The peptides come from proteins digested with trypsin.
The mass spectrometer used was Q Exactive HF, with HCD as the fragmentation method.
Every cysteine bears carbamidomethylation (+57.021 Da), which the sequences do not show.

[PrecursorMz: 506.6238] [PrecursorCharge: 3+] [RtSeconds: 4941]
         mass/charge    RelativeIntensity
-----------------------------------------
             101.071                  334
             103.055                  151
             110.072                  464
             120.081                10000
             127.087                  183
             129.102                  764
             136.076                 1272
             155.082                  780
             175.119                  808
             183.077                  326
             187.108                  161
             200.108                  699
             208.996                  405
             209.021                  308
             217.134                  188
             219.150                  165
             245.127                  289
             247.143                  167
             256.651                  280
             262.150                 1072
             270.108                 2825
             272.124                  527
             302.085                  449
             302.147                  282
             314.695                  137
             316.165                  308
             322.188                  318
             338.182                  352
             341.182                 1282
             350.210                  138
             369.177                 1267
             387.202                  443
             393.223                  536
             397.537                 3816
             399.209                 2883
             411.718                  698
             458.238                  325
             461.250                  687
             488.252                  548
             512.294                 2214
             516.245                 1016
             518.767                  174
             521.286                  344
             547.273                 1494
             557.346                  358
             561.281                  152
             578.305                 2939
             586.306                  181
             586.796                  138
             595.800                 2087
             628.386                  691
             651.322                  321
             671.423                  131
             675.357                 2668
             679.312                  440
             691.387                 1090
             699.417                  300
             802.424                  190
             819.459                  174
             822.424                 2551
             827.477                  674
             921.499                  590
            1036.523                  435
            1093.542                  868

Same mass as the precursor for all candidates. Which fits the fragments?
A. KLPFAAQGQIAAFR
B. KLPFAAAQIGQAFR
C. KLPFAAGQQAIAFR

Option B: KLPFAAAQIGQAFR.

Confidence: near certain
Identified fragments: 101.071 is immonium Q; 120.081 is immonium F; 175.119 is y1; 314.695 is b6(2+); 316.165 is internal PFA; 322.188 is y2; 350.210 is b7(2+); 387.202 is internal PFAA; 393.223 is y3; 458.238 is internal PFAAA; 521.286 is y4; 557.346 is b5; 561.281 is y5-NH3; 578.305 is y5; 628.386 is b6; 671.423 is a7; 691.387 is y6; 699.417 is b7; 802.424 is y7-NH3; 819.459 is y7; 827.477 is b8